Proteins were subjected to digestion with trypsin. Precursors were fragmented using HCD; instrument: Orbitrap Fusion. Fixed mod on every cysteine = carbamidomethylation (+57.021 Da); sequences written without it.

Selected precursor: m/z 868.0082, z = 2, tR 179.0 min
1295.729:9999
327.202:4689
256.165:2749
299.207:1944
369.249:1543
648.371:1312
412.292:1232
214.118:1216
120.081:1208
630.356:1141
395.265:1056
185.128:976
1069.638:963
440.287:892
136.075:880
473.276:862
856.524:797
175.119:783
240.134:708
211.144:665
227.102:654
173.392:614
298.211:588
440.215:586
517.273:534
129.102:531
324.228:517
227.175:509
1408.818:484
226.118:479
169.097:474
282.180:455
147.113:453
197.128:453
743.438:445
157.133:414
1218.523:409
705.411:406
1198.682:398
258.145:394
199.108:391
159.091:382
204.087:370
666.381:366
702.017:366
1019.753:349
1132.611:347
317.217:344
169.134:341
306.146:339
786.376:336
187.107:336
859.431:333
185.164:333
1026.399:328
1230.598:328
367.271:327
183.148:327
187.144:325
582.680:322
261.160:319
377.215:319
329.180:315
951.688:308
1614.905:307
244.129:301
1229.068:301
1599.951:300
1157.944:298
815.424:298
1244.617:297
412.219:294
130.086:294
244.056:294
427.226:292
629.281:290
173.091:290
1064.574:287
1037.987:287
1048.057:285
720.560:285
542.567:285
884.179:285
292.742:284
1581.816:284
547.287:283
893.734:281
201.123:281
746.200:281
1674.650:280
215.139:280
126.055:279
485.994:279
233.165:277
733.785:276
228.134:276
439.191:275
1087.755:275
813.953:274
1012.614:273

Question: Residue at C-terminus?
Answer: That is arginine (R).

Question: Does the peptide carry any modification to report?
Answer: No modification to report.

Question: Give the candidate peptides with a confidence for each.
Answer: LAAALPEGGVLLLENVR
Confidence: confident, 99%

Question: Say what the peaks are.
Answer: {"1295.729": "y12", "327.202": "b4", "256.165": "b3", "299.207": "a4", "648.371": "y12^2+", "412.292": "a5", "214.118": "int(NV)", "630.356": "y5", "185.128": "b2", "1069.638": "y10", "440.287": "b5", "856.524": "y7", "175.119": "y1", "211.144": "int(LP)", "227.102": "int(PE)", "440.215": "int(PEGGV)", "517.273": "y4", "227.175": "int(LL)", "1408.818": "y13", "282.180": "int(ALP)", "743.438": "y6", "157.133": "a2", "1198.682": "y11", "199.108": "int(PE-28)", "666.381": "b7", "183.148": "int(LP-28)", "1012.614": "y9"}

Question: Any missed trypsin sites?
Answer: It has none.

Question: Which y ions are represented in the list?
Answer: y1, y4, y5, y6, y7, y9, y10, y11, y12 and y13.

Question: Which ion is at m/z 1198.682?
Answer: m/z 1198.682 is identified as y11, representing the last 11 residues (EGGVLLLENVR), charge 1+.